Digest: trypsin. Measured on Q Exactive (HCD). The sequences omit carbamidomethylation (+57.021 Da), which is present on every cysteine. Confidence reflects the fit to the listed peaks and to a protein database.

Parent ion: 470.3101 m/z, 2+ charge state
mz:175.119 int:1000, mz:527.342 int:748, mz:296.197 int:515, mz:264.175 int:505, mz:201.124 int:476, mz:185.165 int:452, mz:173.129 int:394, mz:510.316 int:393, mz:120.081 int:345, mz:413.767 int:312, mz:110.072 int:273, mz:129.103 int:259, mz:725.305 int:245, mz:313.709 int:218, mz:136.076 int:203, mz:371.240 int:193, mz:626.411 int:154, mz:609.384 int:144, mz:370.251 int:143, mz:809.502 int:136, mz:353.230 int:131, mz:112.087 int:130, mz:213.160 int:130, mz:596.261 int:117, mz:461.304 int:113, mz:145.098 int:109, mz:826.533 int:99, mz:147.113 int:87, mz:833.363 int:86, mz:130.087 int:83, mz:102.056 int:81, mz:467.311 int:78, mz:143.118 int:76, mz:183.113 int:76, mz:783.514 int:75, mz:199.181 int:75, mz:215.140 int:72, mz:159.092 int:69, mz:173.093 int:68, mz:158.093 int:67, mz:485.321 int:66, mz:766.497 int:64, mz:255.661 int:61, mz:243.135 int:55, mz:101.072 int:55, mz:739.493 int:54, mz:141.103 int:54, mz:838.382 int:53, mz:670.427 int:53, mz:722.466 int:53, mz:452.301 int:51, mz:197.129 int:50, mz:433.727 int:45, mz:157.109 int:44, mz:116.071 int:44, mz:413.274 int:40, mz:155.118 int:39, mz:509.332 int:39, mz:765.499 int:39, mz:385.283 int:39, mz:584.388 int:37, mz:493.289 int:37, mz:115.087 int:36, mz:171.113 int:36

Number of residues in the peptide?
Length: 8 residues.

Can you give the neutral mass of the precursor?
The value is 938.606 Da, the product of (m/z − 1.00728) and 2.

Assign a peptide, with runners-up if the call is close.
LSIVPVRR
Estimated confidence: 0.99

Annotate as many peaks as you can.
112.087 (Imm-R-NH3); 157.109 (y1-H2O); 158.093 (y1-NH3); 173.129 (a2); 175.119 (y1); 183.113 (b2-H2O); 185.165 (int IV-CO); 197.129 (int VP); 201.124 (b2); 213.160 (int IV); 255.661 (y4-NH3^2+); 264.175 (y4^2+); 296.197 (b3-H2O); 313.709 (y5^2+); 353.230 (int PVR); 370.251 (y6^2+); 385.283 (a4); 413.274 (b4); 413.767 (y7^2+); 452.301 (int VPVR); 461.304 (p-H2O^2+); 509.332 (y4-H2O); 510.316 (y4-NH3); 527.342 (y4); 609.384 (y5-NH3); 626.411 (y5); 722.466 (y6-NH3); 739.493 (y6); 765.499 (b7); 809.502 (y7-NH3); 826.533 (y7)

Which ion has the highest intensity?
At m/z 175.119: y1, corresponding to the last residue (R), charge 1+.

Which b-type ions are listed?
b2, b4 and b7.